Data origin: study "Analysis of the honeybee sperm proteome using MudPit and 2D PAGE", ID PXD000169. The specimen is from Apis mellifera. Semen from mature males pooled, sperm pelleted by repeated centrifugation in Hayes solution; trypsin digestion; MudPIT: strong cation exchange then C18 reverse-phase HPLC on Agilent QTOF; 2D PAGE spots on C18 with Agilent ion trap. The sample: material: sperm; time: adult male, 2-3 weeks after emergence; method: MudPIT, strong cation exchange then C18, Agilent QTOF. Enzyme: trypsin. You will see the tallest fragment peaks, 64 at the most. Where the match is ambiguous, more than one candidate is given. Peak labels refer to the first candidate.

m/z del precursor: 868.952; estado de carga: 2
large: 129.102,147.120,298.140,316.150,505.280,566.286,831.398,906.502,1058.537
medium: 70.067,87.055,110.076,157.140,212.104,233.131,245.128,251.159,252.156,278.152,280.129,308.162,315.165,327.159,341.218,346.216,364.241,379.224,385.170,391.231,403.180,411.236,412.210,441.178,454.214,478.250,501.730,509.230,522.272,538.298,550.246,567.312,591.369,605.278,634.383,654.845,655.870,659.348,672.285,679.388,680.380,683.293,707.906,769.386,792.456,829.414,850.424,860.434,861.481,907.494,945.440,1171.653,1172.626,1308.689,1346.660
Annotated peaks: y2 +MK at 278.15, y3 +L at 391.23, y4 +N at 505.28, y7 +PND at 831.40, y8 +N at 945.44, y9 +L at 1058.54, y11 +HI at 1308.69, y11^2 at 654.85, b3 +(ac)-ATT at 316.15, b5 +LH at 566.29, b6 +I at 679.39, b7 +L at 792.46, b8 +N at 906.50, b12 at 1346.66, y1-H2O at 129.10, b3-H2O at 298.14, b4-H2O at 411.24, a5 at 538.30, prec-NH3^2 at 860.43, NP internal at 212.10, LM internal at 245.13, ILN internal at 341.22, NPND internal at 441.18, Imm-P at 70.07, Imm-N at 87.06, b6 M+1 at 680.38, b8 M+1 at 907.49
Leading candidate: (ac)-ATTLHILNPNDNLMK - high, 99%
Explained intensity: 59%
Cleavages seen: 9 of 14
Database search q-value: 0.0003
Source protein: Coiled-coil domain-containing protein 40 (LOC100576439, A0A7M7MNL4)
Location: 2-16
Observed mass: 1735.889 Da